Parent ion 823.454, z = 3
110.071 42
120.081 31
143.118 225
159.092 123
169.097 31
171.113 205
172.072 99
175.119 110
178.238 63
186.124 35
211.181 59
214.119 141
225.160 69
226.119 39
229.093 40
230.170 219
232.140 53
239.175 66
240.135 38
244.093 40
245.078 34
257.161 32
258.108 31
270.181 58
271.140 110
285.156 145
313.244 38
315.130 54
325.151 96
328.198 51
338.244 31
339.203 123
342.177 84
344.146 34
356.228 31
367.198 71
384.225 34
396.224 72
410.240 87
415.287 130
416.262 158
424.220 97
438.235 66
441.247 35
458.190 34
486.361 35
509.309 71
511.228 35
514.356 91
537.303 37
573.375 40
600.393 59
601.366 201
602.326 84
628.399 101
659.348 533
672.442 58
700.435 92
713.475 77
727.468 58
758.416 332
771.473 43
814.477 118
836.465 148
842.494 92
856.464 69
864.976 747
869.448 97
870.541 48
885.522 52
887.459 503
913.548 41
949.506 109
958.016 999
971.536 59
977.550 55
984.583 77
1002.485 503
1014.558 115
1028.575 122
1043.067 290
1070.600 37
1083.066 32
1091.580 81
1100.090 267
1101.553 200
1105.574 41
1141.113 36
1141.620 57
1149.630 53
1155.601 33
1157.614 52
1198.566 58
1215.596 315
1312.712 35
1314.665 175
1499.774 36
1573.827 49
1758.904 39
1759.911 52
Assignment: GLVNGLWGK(tmt)VNVDEVGGEALGR
Confidence in the match: 0.99
Close rivals: nothing close
Modifications: a TMT 6/10/11-plex tag on K9
Calculated monoisotopic mass: 2467.3386 Da
Matched intensity: 77%
Bonds covered: 18 of 21
Protein's organism: Felis catus
Order not fixed by the main ion series: G1-L2, G17-E18, A19-L20
Assigned peaks:
143.118,a_2
159.092,immonium W
171.113,b_2
172.072,int NG
175.119,y_1
186.124,int VN-CO
214.119,int VN
230.170,tag ion
232.140,y_2
244.093,int GGE
245.078,int DE
258.108,int GEA
270.181,b_3
271.140,int VNG
285.156,int NGL
315.130,int GGEA
328.198,y_3-NH3
344.146,int VDE
356.228,a_4
367.198,b_4-NH3
384.225,b_4
415.287,int GK(tmt)
416.262,y_4
424.220,b_5-NH3
441.247,b_5
458.190,int NVDE
514.356,int GK(tmt)V
537.303,b_6-NH3
601.366,int WGK(tmt)
602.326,y_6
628.399,int GK(tmt)VN
659.348,y_7
700.435,int WGK(tmt)V
758.416,y_8
836.465,y_14²⁺
856.464,y_15-NH3²⁺
864.976,y_15²⁺
869.448,y_9-H2O
887.459,y_9
949.506,y_16-NH3²⁺
958.016,y_16²⁺
1002.485,y_10
1014.558,y_17²⁺
1043.067,y_18²⁺
1091.580,y_19-NH3²⁺
1100.090,y_19²⁺
1101.553,y_11
1141.113,y_20-NH3²⁺
1141.620,y_20-NH3²⁺ iso1
1149.630,y_20²⁺
1198.566,y_12-NH3
1215.596,y_12
1314.665,y_13

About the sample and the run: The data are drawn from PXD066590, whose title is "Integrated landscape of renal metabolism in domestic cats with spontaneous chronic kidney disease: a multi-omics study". This one is from Felis catus. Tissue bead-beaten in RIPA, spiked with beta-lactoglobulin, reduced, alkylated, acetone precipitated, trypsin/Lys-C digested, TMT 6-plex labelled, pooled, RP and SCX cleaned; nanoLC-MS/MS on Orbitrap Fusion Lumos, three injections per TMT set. Experimental condition: material: kidney medulla. Enzyme used for proteolysis: trypsin. The data come from Orbitrap Fusion Lumos.